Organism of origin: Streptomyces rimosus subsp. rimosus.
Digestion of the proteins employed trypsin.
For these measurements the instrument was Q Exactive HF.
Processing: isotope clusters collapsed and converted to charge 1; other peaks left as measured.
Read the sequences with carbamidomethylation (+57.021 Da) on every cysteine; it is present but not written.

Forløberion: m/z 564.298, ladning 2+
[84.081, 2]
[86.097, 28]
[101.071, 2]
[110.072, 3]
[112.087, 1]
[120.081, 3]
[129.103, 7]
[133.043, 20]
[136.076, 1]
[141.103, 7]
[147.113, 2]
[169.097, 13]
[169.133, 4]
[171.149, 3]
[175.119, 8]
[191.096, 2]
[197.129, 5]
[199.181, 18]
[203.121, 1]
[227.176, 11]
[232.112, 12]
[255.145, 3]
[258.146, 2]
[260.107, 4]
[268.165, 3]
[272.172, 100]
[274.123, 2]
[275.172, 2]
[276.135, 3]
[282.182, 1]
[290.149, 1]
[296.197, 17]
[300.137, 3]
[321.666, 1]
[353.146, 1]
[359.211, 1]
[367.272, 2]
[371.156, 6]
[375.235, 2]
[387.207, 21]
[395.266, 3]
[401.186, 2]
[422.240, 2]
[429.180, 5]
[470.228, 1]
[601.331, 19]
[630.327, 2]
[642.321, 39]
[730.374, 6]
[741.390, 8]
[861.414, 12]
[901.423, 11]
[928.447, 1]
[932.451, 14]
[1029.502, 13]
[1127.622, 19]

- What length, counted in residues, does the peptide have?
  Number of residues: 10.

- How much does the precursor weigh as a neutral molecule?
  Evaluating 2 × (m/z − 1.00728) gives 1126.581 Da.

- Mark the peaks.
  [(175.12, "y1"), (272.17, "y2"), (642.32, "y6"), (321.67, "y6²⁺"), (901.42, "y8"), (227.18, "b2"), (387.21, "b3"), (255.15, "y2-NH3"), (199.18, "a2"), (359.21, "a3"), (141.10, "internal PA-CO"), (169.10, "internal PA"), (169.13, "internal VP-CO"), (197.13, "internal VP"), (232.11, "internal CV-CO"), (260.11, "internal CV"), (268.17, "internal VPA"), (274.12, "internal LC"), (371.16, "internal PASD"), (86.10, "immonium L/I"), (112.09, "immonium R-NH3"), (133.04, "immonium C(cam)")]

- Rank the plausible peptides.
  LLCVPASDPR, 0.99

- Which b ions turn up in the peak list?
  b2 and b3.

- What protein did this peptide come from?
  Inorganic pyrophosphatase (ppa, A0ABY3Z654), residues 92 to 101.

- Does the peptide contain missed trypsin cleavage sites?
  None.